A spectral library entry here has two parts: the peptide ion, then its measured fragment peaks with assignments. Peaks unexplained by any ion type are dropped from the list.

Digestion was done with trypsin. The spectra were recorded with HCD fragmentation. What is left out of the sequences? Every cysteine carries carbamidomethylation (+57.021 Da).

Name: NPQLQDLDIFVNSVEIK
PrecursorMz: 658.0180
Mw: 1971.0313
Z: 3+
mzs: [101.071, 120.081, 129.102, 130.086, 147.112, 260.196, 322.149, 323.134, 340.161, 371.228, 389.238, 453.245, 689.381, 696.329, 788.450, 924.440, 935.516]
intensities: [14, 100, 90, 24, 35, 10, 4, 7, 13, 8, 4, 6, 8, 5, 5, 5, 5]
ann: ["immonium Q", "immonium F", "y1-H2O", "y1-NH3", "y1", "y2", "b3-H2O", "b3-NH3", "b3", "y3-H2O", "y3", "b4", "y6", "b6", "y7", "b8", "y8"]
Match confidence: 0.99

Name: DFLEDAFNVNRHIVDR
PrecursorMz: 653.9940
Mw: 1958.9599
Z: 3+
mzs: [157.108, 158.092, 175.119, 235.107, 263.101, 273.119, 290.146, 316.113, 376.191, 389.215, 502.300, 639.356, 662.354, 670.862, 671.364, 728.374, 783.893, 792.892, 849.436, 892.479]
intensities: [3, 11, 62, 100, 28, 4, 3, 3, 3, 5, 3, 9, 4, 13, 14, 10, 4, 11, 9, 4]
ann: ["y1-H2O", "y1-NH3", "y1", "a2", "b2", "y2-NH3", "y2", "int EDA", "b3", "y3", "y4", "y5", "y11-NH3^2+", "y11^2+", "y11^2+ isotope", "y12^2+", "y13-H2O^2+", "y13^2+", "y14^2+", "y7-NH3"]
Match confidence: 0.99

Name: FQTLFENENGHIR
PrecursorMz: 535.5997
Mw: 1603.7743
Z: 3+
mzs: [120.081, 158.092, 175.119, 187.144, 195.089, 197.128, 213.135, 215.139, 226.082, 244.092, 249.123, 259.108, 276.134, 277.116, 288.202, 309.131, 359.172, 377.182, 425.262, 482.283, 579.301, 596.326, 707.359, 725.368, 822.385, 839.412, 950.447, 951.431, 968.453, 1115.517]
intensities: [100, 1, 11, 20, 2, 1, 1, 5, 1, 1, 4, 4, 6, 2, 4, 1, 2, 1, 2, 8, 2, 6, 1, 3, 2, 6, 1, 2, 4, 4]
ann: ["immonium F", "y1-NH3", "y1", "int TL-CO", "int GH", "int TL-H2O", "y3^2+", "int TL", "int EN-H2O", "int EN", "int FE-CO", "b2-NH3", "b2", "int FE", "y2", "int NGH", "b3-H2O", "b3", "y3", "y4", "y5-NH3", "y5", "y6-H2O", "y6", "y7-NH3", "y7", "y8-H2O", "y8-NH3", "y8", "y9"]
Match confidence: 0.99

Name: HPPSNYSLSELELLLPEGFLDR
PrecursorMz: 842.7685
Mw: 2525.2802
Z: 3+
mzs: [175.119, 183.113, 183.149, 187.071, 199.071, 199.107, 199.180, 201.124, 211.144, 215.139, 217.082, 225.123, 227.103, 227.175, 229.117, 235.122, 243.133, 273.120, 284.124, 290.146, 312.156, 314.163, 330.166, 334.140, 383.167, 417.213, 439.712, 459.210, 483.228, 533.253, 547.749, 607.320, 613.300, 659.306, 696.308, 736.357, 783.340, 815.408, 816.388, 833.415, 878.413, 896.425, 946.499, 965.448, 983.454, 1059.583, 1094.490, 1112.499, 1172.667, 1225.589, 1336.611, 1354.629, 1467.724]
intensities: [71, 8, 8, 6, 15, 11, 9, 13, 6, 15, 13, 7, 12, 7, 9, 8, 28, 6, 13, 5, 6, 8, 6, 5, 8, 8, 10, 4, 12, 4, 10, 30, 5, 6, 9, 11, 9, 5, 9, 100, 7, 16, 30, 9, 7, 18, 9, 40, 8, 7, 7, 21, 7]
ann: ["y1", "int SL-H2O", "int LP-CO", "int EG", "int SE-H2O", "int PE-CO", "int LL-CO", "int SL", "int LP", "int EL-CO", "int SE", "int EL-H2O", "int PE", "int LL", "int LD", "b2", "int EL", "y2-NH3", "int PEG", "y2", "int LSE-H2O", "b3-H2O", "int LSE", "int EGF", "b7-H2O^2+", "y7^2+", "b8-H2O^2+", "int SELE", "b9-H2O^2+", "b5", "b10-H2O^2+", "y5", "b11^2+", "int PEGFLD", "b6", "y6", "b7", "y7-H2O", "y7-NH3", "y7", "b8-H2O", "b8", "y8", "b9-H2O", "b9", "y9", "b10-H2O", "b10", "y10", "b11", "b12-H2O", "b12", "b13"]
Match confidence: 0.99

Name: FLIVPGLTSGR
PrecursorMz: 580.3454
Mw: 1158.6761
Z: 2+
mzs: [86.097, 112.087, 120.081, 157.108, 158.092, 175.119, 233.164, 261.159, 268.165, 326.244, 344.194, 374.242, 420.221, 590.327, 670.359, 687.377, 786.445, 899.526]
intensities: [100, 6, 36, 2, 7, 16, 21, 27, 2, 2, 3, 3, 2, 2, 2, 22, 4, 4]
ann: ["immonium L/I", "immonium R-NH3", "immonium F", "y1-H2O", "y1-NH3", "y1", "a2", "b2", "int PGL", "int LIV", "y7^2+", "b3", "y4", "y6", "y7-NH3", "y7", "y8", "y9"]
Match confidence: 0.99